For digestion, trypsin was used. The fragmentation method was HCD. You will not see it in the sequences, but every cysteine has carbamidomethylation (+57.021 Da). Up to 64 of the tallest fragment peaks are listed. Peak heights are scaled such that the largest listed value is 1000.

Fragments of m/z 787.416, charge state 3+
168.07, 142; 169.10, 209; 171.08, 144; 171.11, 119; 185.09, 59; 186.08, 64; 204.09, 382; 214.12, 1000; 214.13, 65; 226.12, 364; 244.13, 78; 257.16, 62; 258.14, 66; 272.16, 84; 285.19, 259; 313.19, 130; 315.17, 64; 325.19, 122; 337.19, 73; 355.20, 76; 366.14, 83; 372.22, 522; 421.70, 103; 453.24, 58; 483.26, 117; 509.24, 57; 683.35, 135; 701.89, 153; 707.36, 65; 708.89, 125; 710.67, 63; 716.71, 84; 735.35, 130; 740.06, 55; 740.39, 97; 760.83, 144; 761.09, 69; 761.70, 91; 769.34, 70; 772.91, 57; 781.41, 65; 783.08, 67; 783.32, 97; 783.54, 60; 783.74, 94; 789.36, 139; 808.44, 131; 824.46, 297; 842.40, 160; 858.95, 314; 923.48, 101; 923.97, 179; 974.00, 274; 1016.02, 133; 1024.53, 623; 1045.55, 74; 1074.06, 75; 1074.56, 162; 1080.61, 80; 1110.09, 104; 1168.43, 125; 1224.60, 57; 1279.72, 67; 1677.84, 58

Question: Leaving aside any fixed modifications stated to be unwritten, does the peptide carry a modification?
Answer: No, nothing to report.

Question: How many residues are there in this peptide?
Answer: 23 residues.

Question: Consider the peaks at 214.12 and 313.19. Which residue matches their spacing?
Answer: The two peaks differ by 99.07; this matches valine (V), residue mass 99.07.

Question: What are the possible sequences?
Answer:
1. AAAVTTETAQHAQGAKPQVQPQK [very high]

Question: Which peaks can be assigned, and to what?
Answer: [(372.22, "y3"), (824.46, "y7"), (1080.61, "y10"), (1279.72, "y12"), (708.89, "y13^2+"), (772.91, "y14^2+"), (808.44, "y15^2+"), (858.95, "y16^2+"), (923.48, "y17^2+"), (974.00, "y18^2+"), (1024.53, "y19^2+"), (1074.06, "y20^2+"), (214.12, "b3"), (313.19, "b4"), (257.16, "y2-H2O"), (258.14, "y2-NH3"), (355.20, "y3-NH3"), (483.26, "y4-NH3"), (1016.02, "y19-NH3^2+"), (285.19, "a4"), (781.41, "parent-H2O^3+"), (171.11, "int AV"), (226.12, "int PQ"), (272.16, "int AVT"), (325.19, "int PQV"), (453.24, "int PQVQ"), (923.97, "y17^2+ M+1"), (1074.56, "y20^2+ M+1")]

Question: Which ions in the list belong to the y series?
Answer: y3, y7, y10, y12, y13, y14, y15, y16, y17, y18, y19 and y20.

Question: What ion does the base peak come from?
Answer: Ion: b3. m/z: 214.12. Corresponds to the first 3 residues (AAA), charge 1+.